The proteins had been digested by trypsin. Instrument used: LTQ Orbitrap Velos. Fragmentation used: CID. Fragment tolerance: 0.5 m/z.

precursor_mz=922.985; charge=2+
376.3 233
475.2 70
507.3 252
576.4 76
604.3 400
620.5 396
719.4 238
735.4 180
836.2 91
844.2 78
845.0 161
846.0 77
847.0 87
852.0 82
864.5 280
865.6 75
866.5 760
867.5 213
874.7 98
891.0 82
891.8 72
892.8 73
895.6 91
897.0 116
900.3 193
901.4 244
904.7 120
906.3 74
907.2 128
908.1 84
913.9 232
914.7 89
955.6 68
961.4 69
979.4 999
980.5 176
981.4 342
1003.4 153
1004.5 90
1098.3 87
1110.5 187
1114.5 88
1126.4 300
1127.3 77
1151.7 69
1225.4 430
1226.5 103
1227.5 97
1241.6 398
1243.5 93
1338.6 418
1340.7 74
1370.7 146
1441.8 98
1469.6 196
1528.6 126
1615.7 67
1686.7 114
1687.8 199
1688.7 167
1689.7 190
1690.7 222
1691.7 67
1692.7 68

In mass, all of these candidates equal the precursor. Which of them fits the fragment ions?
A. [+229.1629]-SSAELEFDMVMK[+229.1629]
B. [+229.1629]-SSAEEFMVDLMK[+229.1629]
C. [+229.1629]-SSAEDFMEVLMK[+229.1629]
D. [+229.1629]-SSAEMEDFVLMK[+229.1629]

D. Count of matched b and y ions: 12 for A, 14 for B, 16 for C and 20 for D.

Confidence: 99%
Fragment matches: y1 = 376.3, b3 = 475.2, y2 = 507.3, a4 = 576.4, b4 = 604.3, y3 = 620.5, y4 = 719.4, b5 = 735.4, b6 = 864.5, b6 iso1 = 865.6, y5 = 866.5, y5 iso1 = 867.5, precursor-H2O^2+ = 913.9, b7-H2O = 961.4, b7 = 979.4, b7 iso1 = 980.5, y6 = 981.4, y7 = 1110.5, b8 = 1126.4, b8 iso1 = 1127.3, b9 = 1225.4, b9 iso1 = 1226.5, y8 = 1241.6, b10 = 1338.6, y9 = 1370.7, y10 = 1441.8, b11 = 1469.6, y11 = 1528.6